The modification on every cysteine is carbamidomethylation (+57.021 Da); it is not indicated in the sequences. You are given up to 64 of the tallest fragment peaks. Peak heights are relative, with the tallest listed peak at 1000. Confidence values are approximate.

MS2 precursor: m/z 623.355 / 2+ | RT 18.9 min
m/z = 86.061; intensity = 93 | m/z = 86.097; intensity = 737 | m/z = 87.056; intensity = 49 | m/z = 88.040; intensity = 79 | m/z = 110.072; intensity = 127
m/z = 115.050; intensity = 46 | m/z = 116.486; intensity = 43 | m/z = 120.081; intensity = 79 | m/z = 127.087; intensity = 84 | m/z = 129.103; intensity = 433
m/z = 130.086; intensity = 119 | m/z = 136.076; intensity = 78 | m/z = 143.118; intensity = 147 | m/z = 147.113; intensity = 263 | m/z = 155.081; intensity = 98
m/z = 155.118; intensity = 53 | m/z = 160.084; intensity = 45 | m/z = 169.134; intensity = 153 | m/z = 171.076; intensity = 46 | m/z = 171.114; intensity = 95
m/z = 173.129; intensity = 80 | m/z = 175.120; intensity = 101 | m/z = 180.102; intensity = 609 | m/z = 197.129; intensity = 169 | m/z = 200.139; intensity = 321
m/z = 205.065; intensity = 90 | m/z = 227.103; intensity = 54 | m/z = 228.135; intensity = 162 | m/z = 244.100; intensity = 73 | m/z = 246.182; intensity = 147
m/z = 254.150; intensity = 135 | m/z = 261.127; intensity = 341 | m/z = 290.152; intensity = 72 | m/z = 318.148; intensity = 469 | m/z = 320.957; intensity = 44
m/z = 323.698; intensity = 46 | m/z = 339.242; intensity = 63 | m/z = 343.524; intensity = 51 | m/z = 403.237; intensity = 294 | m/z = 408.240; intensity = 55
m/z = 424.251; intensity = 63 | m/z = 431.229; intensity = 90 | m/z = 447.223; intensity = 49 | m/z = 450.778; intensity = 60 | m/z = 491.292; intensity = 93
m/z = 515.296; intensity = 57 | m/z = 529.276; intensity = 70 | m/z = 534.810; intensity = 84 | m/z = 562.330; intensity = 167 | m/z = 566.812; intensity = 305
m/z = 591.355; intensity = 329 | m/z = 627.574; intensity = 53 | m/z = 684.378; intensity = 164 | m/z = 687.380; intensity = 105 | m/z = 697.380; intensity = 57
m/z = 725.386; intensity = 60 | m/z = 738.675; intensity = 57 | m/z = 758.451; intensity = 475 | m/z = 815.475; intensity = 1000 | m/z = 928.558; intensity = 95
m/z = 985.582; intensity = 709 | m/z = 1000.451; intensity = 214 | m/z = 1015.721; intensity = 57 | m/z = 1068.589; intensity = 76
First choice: IM(ox)GIGPVASTRK (very high)
Chemical formula: C53H96N16O16S; Monoisotopic mass: 1244.6911 Da; Explained intensity: 68%; From protein: Acetyl-CoA acetyltransferase (ANACAC_00256, B0M9N4); Location: 288-299; Neutral mass: 1244.695 Da; Stretches of unproven order: P6-V7, S9-R11
Annotation:
m/z = 86.061; intensity = 93; label = ? | m/z = 86.097; intensity = 737; label = imm. L/I | m/z = 87.056; intensity = 49; label = ? | m/z = 88.040; intensity = 79; label = ? | m/z = 110.072; intensity = 127; label = ?
m/z = 115.050; intensity = 46; label = ? | m/z = 116.486; intensity = 43; label = ? | m/z = 120.081; intensity = 79; label = ? | m/z = 127.087; intensity = 84; label = int GP-CO | m/z = 129.103; intensity = 433; label = y1-H2O
m/z = 130.086; intensity = 119; label = y1-NH3 | m/z = 136.076; intensity = 78; label = ? | m/z = 143.118; intensity = 147; label = int GI-CO | m/z = 147.113; intensity = 263; label = y1 | m/z = 155.081; intensity = 98; label = int GP
m/z = 155.118; intensity = 53; label = ? | m/z = 160.084; intensity = 45; label = ? | m/z = 169.134; intensity = 153; label = ? | m/z = 171.076; intensity = 46; label = ? | m/z = 171.114; intensity = 95; label = int GI
m/z = 173.129; intensity = 80; label = ? | m/z = 175.120; intensity = 101; label = ? | m/z = 180.102; intensity = 609; label = ? | m/z = 197.129; intensity = 169; label = b2-CH4SO | m/z = 200.139; intensity = 321; label = ?
m/z = 205.065; intensity = 90; label = int M(ox)G | m/z = 227.103; intensity = 54; label = ? | m/z = 228.135; intensity = 162; label = int GIG | m/z = 244.100; intensity = 73; label = ? | m/z = 246.182; intensity = 147; label = ?
m/z = 254.150; intensity = 135; label = b3-CH4SO | m/z = 261.127; intensity = 341; label = b2 | m/z = 290.152; intensity = 72; label = a3 | m/z = 318.148; intensity = 469; label = b3 | m/z = 320.957; intensity = 44; label = ?
m/z = 323.698; intensity = 46; label = ? | m/z = 339.242; intensity = 63; label = ? | m/z = 343.524; intensity = 51; label = ? | m/z = 403.237; intensity = 294; label = a4 | m/z = 408.240; intensity = 55; label = y8 2+
m/z = 424.251; intensity = 63; label = ? | m/z = 431.229; intensity = 90; label = b4 | m/z = 447.223; intensity = 49; label = ? | m/z = 450.778; intensity = 60; label = ? | m/z = 491.292; intensity = 93; label = y4
m/z = 515.296; intensity = 57; label = ? | m/z = 529.276; intensity = 70; label = ? | m/z = 534.810; intensity = 84; label = y11-CH4SO 2+ | m/z = 562.330; intensity = 167; label = y5 | m/z = 566.812; intensity = 305; label = y11 2+
m/z = 591.355; intensity = 329; label = precursor-CH4SO 2+ | m/z = 627.574; intensity = 53; label = ? | m/z = 684.378; intensity = 164; label = b7 | m/z = 687.380; intensity = 105; label = ? | m/z = 697.380; intensity = 57; label = ?
m/z = 725.386; intensity = 60; label = ? | m/z = 738.675; intensity = 57; label = ? | m/z = 758.451; intensity = 475; label = y7 | m/z = 815.475; intensity = 1000; label = y8 | m/z = 928.558; intensity = 95; label = y9
m/z = 985.582; intensity = 709; label = y10 | m/z = 1000.451; intensity = 214; label = ? | m/z = 1015.721; intensity = 57; label = ? | m/z = 1068.589; intensity = 76; label = ?

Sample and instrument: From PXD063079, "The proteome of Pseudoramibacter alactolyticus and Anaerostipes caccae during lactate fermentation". The study's record names Anaerostipes caccae and Pseudoramibacter alactolyticus. Experimental condition: material: cells; time: mid-exponential phase. Enzyme used for proteolysis: trypsin. The measurements used Q Exactive as the mass spectrometer and HCD for fragmentation.